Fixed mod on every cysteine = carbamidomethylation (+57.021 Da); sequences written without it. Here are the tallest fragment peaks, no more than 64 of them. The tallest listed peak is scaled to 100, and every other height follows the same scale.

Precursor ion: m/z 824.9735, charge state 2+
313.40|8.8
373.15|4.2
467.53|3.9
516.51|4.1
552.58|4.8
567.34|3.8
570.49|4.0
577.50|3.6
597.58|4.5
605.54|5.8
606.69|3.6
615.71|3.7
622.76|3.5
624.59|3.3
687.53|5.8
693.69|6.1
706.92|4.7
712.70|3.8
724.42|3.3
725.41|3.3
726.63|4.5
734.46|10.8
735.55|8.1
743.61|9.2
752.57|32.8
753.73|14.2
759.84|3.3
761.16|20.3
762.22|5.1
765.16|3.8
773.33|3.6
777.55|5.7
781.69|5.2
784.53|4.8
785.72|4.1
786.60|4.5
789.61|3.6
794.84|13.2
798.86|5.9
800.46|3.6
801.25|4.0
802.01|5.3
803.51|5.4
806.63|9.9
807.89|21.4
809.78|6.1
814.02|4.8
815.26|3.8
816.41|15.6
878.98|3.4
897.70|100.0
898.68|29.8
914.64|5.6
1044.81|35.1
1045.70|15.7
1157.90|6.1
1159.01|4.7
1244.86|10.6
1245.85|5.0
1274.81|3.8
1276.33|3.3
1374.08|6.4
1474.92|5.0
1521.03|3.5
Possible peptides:
1) KFESLFPGKLEVVR (prob. 99%)
Calculated mass: 1647.9348 Da | Matched intensity: 61% | From protein: Protein flightless-1 homolog (Flii, Q9JJ28) | Protein's organism: Mus musculus | Observed mass: 1647.932 Da | Order not fixed by the main ion series: P7-G8, K9-V13
Fragment annotation:
313.40|8.8 (?)
373.15|4.2 (?)
467.53|3.9 (?)
516.51|4.1 (?)
552.58|4.8 (?)
567.34|3.8 (?)
570.49|4.0 (?)
577.50|3.6 (a5)
597.58|4.5 (y5-H2O)
605.54|5.8 (b5)
606.69|3.6 (?)
615.71|3.7 (?)
622.76|3.5 (?)
624.59|3.3 (?)
687.53|5.8 (y12²⁺)
693.69|6.1 (?)
706.92|4.7 (?)
712.70|3.8 (?)
724.42|3.3 (?)
725.41|3.3 (?)
726.63|4.5 (y6-NH3)
734.46|10.8 (b6-H2O)
735.55|8.1 (?)
743.61|9.2 (y6)
752.57|32.8 (b6)
753.73|14.2 (b6 M+1)
759.84|3.3 (?)
761.16|20.3 (y13²⁺)
762.22|5.1 (?)
765.16|3.8 (?)
773.33|3.6 (?)
777.55|5.7 (?)
781.69|5.2 (?)
784.53|4.8 (?)
785.72|4.1 (?)
786.60|4.5 (?)
789.61|3.6 (?)
794.84|13.2 (?)
798.86|5.9 (?)
800.46|3.6 (?)
801.25|4.0 (?)
802.01|5.3 (?)
803.51|5.4 (?)
806.63|9.9 (?)
807.89|21.4 (?)
809.78|6.1 (?)
814.02|4.8 (?)
815.26|3.8 (?)
816.41|15.6 (p-H2O²⁺)
878.98|3.4 (?)
897.70|100.0 (y8)
898.68|29.8 (y8 M+1)
914.64|5.6 (?)
1044.81|35.1 (y9)
1045.70|15.7 (y9 M+1)
1157.90|6.1 (y10)
1159.01|4.7 (y10 M+1)
1244.86|10.6 (y11)
1245.85|5.0 (y11 M+1)
1274.81|3.8 (?)
1276.33|3.3 (?)
1374.08|6.4 (y12)
1474.92|5.0 (b13)
1521.03|3.5 (y13)

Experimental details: In terms of species, the sample is from Mus musculus. Sample conditions: strain: Neuro2A; material: cells; extract: anti-FLAG immunoprecipitate. Proteolysis: trypsin. Measurements were performed with LTQ Orbitrap as the instrument. Fragments were measured at unit resolution, so match them within 0.5 m/z.